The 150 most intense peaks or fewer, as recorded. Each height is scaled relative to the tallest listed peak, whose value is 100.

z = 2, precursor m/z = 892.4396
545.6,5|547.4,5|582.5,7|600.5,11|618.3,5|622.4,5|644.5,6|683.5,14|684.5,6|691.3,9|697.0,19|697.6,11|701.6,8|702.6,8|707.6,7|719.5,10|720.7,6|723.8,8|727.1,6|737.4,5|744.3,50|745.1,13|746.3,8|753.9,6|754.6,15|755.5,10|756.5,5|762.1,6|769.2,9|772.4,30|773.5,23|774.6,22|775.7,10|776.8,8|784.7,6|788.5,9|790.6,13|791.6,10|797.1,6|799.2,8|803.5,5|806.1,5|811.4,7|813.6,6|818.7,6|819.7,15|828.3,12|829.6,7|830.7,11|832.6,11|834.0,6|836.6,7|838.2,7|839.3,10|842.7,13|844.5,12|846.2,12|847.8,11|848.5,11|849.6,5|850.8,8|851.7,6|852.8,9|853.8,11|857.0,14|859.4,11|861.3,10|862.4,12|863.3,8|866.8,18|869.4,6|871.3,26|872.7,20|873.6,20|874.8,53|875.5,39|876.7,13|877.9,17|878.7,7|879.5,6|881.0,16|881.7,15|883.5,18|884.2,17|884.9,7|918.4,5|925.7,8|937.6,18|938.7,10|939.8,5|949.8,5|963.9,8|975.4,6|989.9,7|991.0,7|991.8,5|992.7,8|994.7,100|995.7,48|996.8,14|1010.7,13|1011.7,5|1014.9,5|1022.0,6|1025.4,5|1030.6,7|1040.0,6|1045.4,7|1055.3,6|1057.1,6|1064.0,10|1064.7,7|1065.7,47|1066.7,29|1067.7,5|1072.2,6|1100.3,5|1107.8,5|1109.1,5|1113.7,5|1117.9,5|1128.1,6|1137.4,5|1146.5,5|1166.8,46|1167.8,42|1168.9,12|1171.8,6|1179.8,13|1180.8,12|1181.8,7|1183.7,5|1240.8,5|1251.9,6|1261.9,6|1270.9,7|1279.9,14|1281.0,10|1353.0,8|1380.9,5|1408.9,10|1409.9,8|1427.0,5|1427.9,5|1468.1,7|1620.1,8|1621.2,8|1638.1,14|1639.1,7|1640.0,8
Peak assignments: 545.6 [y5+]; 774.6 [y7+ +ND]; 937.6 [y8+ +Y]; 994.7 [y9+ +G]; 1065.7 [y10+ +A]; 1166.8 [y11+ +T]; 1279.9 [y12+ +L]; 1380.9 [y13+ +T]; 719.5 [b8+]; 790.6 [b9+ +A]; 1010.7 [b11+ +GY]; 1261.9 [y12-H2O+]; 600.5 [b7-H2O+]; 829.6 [b10-H2O+]; 992.7 [b11-H2O+]; 883.5 [precursor-H2O++]; 720.7 [b8+ 13C]; 775.7 [y7+ 13C]; 938.7 [y8+ 13C]; 995.7 [y9+ 13C]; 1011.7 [b11+ 13C]; 1066.7 [y10+ 13C]; 1167.8 [y11+ 13C]; 1281.0 [y12+ 13C]
Hits:
  GATSSTLTAGYNDLDAVK [99%]
Theoretical neutral mass: 1782.8636 Da; Cleavages seen: 8 of 17; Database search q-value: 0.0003; Neutral mass: 1782.865 Da; Order not shown by the fragments: G1-S5, N12-D13, L14-K18

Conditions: Material from Selaginella moellendorffii was analysed. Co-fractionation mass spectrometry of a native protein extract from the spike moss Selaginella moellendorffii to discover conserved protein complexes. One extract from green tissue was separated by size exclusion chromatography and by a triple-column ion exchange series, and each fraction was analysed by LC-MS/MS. Sample conditions: run type: fraction series; material: green tissue; extract: native protein extract, size exclusion chromatography; fraction: SEC fraction 30. Protease: trypsin. Instrument: Orbitrap Fusion Lumos. Fragments were measured at unit resolution, so match them within 0.5 m/z.